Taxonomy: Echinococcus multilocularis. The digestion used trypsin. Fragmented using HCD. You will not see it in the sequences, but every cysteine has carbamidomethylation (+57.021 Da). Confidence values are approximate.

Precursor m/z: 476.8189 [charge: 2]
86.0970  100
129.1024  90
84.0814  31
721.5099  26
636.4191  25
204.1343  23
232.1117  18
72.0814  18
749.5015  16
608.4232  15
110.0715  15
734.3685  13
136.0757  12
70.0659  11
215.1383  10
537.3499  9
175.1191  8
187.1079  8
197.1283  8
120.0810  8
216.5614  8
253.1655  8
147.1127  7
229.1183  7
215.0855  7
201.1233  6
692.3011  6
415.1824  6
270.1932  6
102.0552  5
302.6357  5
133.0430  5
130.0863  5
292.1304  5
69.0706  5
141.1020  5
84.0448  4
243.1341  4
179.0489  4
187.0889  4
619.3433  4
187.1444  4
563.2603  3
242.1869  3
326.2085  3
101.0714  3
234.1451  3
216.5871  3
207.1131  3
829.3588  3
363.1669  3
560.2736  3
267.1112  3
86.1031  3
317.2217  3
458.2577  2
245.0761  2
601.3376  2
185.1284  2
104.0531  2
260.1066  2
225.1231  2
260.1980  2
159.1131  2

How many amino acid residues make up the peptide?
Number of residues: 9.

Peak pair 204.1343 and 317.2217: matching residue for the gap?
The gap is 113.0874, which matches leucine or isoleucine (L/I), residue mass 113.0841.

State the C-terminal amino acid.
The residue is glycine (G).

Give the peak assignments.
- 70.0659: immonium P
- 72.0814: immonium V
- 84.0814: immonium K-NH3
- 86.0970: immonium L/I
- 187.1079: y2-NH3
- 204.1343: y2
- 253.1655: b2-NH3
- 270.1932: b2
- 317.2217: y3
- 537.3499: b5
- 608.4232: a6
- 636.4191: b6
- 721.5099: a7
- 749.5015: b7

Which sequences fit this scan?
* LRPIGVIKG | confident

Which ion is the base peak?
The ion at m/z 86.0970 is immonium L/I, corresponding to the immonium ion of leucine or isoleucine.

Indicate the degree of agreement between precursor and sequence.
The m/z should be 476.8187 in theory, so the error is +0.3 ppm.

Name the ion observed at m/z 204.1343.
m/z 204.1343 is labelled y2, which refers to the last 2 residues (KG), charge 1+.